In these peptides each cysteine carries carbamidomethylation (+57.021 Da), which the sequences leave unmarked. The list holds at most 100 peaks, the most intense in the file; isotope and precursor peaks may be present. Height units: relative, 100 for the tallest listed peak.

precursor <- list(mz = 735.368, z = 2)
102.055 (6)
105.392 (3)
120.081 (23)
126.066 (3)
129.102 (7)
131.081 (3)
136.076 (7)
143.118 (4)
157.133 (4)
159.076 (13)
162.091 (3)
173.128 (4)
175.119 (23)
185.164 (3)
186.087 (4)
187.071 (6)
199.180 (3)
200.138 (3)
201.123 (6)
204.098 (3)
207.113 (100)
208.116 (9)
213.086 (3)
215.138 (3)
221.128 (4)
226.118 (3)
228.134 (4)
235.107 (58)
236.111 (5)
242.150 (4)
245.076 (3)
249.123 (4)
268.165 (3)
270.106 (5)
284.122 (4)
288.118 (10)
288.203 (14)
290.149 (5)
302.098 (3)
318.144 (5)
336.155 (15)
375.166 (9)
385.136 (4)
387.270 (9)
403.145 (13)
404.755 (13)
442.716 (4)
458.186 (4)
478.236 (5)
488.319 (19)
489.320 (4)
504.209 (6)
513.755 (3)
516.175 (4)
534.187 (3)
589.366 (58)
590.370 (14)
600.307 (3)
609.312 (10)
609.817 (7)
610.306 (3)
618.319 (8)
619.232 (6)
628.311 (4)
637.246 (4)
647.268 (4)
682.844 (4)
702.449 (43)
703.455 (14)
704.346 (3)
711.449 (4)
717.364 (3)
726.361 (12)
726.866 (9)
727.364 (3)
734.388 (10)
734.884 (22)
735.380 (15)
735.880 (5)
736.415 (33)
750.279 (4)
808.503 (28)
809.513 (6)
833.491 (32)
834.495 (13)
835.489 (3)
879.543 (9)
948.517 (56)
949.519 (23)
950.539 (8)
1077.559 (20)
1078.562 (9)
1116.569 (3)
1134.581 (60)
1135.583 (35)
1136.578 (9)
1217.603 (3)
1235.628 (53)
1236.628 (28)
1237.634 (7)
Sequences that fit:
  SFTGEDMLTTVLR, probability 0.99
PTMs: none; Theoretical neutral mass: 1468.7232 Da; Matched intensity: 77%; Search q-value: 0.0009; Cleavage: one end was not made by the enzyme; Order not shown by the fragments: S1-F2
Explained peaks: 102.055 [immonium E] | 120.081 [immonium F] | 131.081 [TG-CO internal] | 159.076 [TG internal] | 173.128 [TV-CO internal] | 175.119 [y1] | 187.071 [GE internal] | 201.123 [TV internal] | 207.113 [a2] | 208.116 [a2 M+1] | 215.138 [LT internal] | 221.128 [FT-CO internal] | 235.107 [b2] | 236.111 [b2 M+1] | 245.076 [ED internal] | 249.123 [FT internal] | 270.106 [TGE-H2O internal] | 288.118 [TGE internal] | 288.203 [y2] | 302.098 [GED internal] | 318.144 [b3-H2O] | 336.155 [b3] | 375.166 [b4-H2O] | 387.270 [y3] | 403.145 [TGED internal] | 488.319 [y4] | 489.320 [y4 M+1] | 504.209 [b5-H2O] | 589.366 [y5] | 590.370 [y5 M+1] | 609.312 [y11-H2O^2] | 609.817 [y11-H2O^2 M+1] | 618.319 [y11^2] | 619.232 [b6-H2O] | 637.246 [b6] | 682.844 [y12-H2O^2] | 702.449 [y6] | 703.455 [y6 M+1] | 726.361 [parent-H2O^2] | 726.866 [parent-H2O^2 M+1] | 727.364 [parent-H2O^2 M+2] | 750.279 [b7-H2O] | 833.491 [y7] | 834.495 [y7 M+1] | 948.517 [y8] | 949.519 [y8 M+1] | 1077.559 [y9] | 1078.562 [y9 M+1] | 1116.569 [y10-H2O] | 1134.581 [y10] | 1135.583 [y10 M+1] | 1136.578 [y10 M+2] | 1235.628 [y11] | 1236.628 [y11 M+1] | 1237.634 [y11 M+2]

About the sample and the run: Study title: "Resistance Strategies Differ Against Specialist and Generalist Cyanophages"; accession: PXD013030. Conditions of this sample: organism: Synechococcus; treatment: cyanophage infection. Digest: trypsin. Mass spectrometer: Q Exactive. Fragmentation method: HCD.